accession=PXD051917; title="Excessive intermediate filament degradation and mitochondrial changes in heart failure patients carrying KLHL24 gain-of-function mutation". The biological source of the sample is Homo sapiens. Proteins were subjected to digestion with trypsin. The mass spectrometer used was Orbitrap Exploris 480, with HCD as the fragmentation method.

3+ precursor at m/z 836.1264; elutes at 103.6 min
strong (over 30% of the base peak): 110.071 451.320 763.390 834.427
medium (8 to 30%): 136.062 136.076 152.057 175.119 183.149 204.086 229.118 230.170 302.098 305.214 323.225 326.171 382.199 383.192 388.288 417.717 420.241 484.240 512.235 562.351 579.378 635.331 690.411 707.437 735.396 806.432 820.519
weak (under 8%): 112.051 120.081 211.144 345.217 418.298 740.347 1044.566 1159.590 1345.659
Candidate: [TMTpro]-DSQQAPLDGEVELLQQK[TMTpro] - secure
Modified residues: a TMTpro tag on the N-terminus and a TMTpro tag on K17 | Precursor mass error: +0.1 ppm | Backbone bonds with an ion: 11 of 16 | Protein match: Pericentrin (PCNT, O95613) | Residues: 1519-1535 | Taxon: Homo sapiens | Precursor neutral mass: 2505.357 Da
Peak labels: {"internal PL-28": 183.15, "internal PL": 211.14, "internal LD": 229.12, "internal DGE": 302.10, "tag ion": 305.21, "internal PLD": 326.17, "internal PLDG": 383.19, "b1": 420.24, "y1": 451.32, "internal PLDGE": 512.24, "y2-17": 562.35, "y2": 579.38, "b3": 635.33, "y3-17": 690.41, "y3": 707.44, "a4": 735.40, "b4": 763.39, "a5": 806.43, "y4": 820.52, "b5": 834.43, "b7": 1044.57, "b8": 1159.59, "b10": 1345.66}